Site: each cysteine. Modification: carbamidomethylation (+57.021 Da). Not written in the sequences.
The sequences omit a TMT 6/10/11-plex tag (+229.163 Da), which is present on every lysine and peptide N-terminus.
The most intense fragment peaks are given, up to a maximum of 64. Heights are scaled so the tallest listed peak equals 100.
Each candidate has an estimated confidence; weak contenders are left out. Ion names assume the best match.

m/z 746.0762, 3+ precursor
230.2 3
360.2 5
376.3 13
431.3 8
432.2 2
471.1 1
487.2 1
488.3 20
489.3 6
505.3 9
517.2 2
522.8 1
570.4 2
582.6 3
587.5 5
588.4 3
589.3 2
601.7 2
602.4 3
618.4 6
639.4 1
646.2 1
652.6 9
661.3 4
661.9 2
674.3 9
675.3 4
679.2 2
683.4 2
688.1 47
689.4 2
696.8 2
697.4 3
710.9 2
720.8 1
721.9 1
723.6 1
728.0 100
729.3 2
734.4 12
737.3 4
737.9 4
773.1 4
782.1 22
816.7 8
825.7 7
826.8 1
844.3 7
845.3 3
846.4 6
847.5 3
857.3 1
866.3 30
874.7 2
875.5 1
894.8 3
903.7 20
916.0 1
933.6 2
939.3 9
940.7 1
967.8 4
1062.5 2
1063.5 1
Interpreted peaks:
- 688.1: b(11)-H2O^2
- 866.3: b(15)-H2O^2
- 782.1: b(13)^2
- 488.3: y(5)
- 903.7: b(16)^2
- 674.3: y(7)
- 652.6: y(14)^2 or b(10)-H2O^2
- 939.3: b(17)^2
- 431.3: y(4)
- 844.3: y(9)
- 489.3: y(5) iso1
- 846.4: b(5)
- 587.5: y(6)
- 360.2: y(3)
- 773.1: b(13)-H2O^2
- 675.3: y(7) iso1
- 661.3: b(10)^2
- 967.8: b(18)^2
- 845.3: y(9) iso1
- 847.5: b(5) iso1
- 588.4: y(6) iso1
- 432.2: y(4) iso1
Candidate sequences:
* VLQLYSETGTAVASVGAGQR	firm, 99%
Chemical formula: C94[13C]4H163N26[15N]O32 | Calculated mass: 2235.2062 Da | Share of listed intensity explained: 51% | Precursor neutral mass: 2235.207 Da | Stretches of unproven order: V1-Y5, S6-T10, V12-A13, Q19-R20

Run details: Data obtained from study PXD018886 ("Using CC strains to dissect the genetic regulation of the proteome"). Sample source (organism): Mus musculus. Sample details: material: liver; strain: Collaborative Cross inbred strains (mixed); mixed: 10 Collaborative Cross mice of both sexes plus pooled reference channel. Protease: trypsin. Setup: Orbitrap Fusion Lumos, CID. Fragment tolerance: 0.5 m/z.